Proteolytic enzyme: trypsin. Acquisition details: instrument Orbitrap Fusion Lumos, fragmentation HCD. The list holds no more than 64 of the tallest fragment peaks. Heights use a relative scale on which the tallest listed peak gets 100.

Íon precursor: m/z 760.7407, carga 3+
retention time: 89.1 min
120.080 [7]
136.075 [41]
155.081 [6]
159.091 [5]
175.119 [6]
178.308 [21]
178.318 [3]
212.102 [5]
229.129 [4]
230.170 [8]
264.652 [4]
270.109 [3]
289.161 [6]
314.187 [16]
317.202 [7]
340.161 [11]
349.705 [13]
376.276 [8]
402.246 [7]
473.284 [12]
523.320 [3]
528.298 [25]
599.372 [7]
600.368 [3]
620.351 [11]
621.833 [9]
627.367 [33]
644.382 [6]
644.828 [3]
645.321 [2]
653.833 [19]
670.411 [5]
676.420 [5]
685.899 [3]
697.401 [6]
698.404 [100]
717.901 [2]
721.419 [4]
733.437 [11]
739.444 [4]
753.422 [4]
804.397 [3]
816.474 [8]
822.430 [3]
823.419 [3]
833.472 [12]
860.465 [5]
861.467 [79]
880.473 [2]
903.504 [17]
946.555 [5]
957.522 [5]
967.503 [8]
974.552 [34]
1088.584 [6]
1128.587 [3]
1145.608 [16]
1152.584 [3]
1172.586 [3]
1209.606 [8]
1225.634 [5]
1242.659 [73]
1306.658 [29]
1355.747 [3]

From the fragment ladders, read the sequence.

The precursor at m/z 760.7407 with charge 3+ has a neutral mass of 2279.200 Da.

Stepping through the y ions from the C-terminus, beginning from water plus a proton (19.018):
y1 175.119: +156.101 = R
y2 289.161: +114.042 = N
y3 402.246: +113.085 = L/I
y4 473.284: +71.038 = A
y5 620.351: +147.067 = F
y6 733.437: +113.086 = L/I
y7 880.473: +147.036 = M(+15.99)
y8 967.503: +87.030 = S
y10 1152.584: +185.081 = possibly A + N, or G + Q (order not shown)
y11 1209.606: +57.022 = G
y12 1306.658: +97.052 = P
Intact peptide (MH+) less the final y ion: 973.55 = unidentified residues

b series, read from the N-terminus, starting from a proton (1.007):
b1 317.202: +316.195 = S with the terminal +229.16
b3 528.298: +211.096 = possibly N + P (order not shown)
b4 627.367: +99.069 = V
b5 698.404: +71.037 = A
b6 861.467: +163.063 = Y
b7 974.552: +113.085 = L/I

What the steps support is [+229.1629]-S[211.096 Da]VAYLPG[185.081 Da]SM[+15.9949]LFALNR; they leave the rest open. Each L may be isoleucine.

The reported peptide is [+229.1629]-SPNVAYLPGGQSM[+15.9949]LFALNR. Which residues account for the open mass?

PN accounts for the 211.096 gap (calc. 211.096).
GQ accounts for the 185.081 gap (calc. 185.080).
The peptide's calculated mass is 2279.194 Da.

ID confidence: 0.99
Peak assignments: 698.40: b5, 861.47: b6, 1242.66: y12-CH4SO, 136.08: imm Y, 974.55: b7, 627.37: b4, 1306.66: y12, 528.30: b3, 653.83: y12++, 903.50: y8-CH4SO, 1145.61: y11-CH4SO, 833.47: a6, 473.28: y4, 620.35: y5, 340.16: int. PGGQ, 733.44: y6, 621.83: y12-CH4SO++, 816.47: y7-CH4SO, 230.17: tag ion, 1209.61: y11, 967.50: y8, 317.20: b1, 599.37: a4, 120.08: imm F, 402.25: y3, 1088.58: y10-CH4SO, 155.08: int. PG, 289.16: y2, 175.12: y1, 670.41: a5, 946.56: a7, 957.52: b7-NH3, 212.10: int. PN, 1152.58: y10, 644.83: y12-H2O++, 1355.75: y13-CH4SO, 645.32: y12-NH3++, 880.47: y7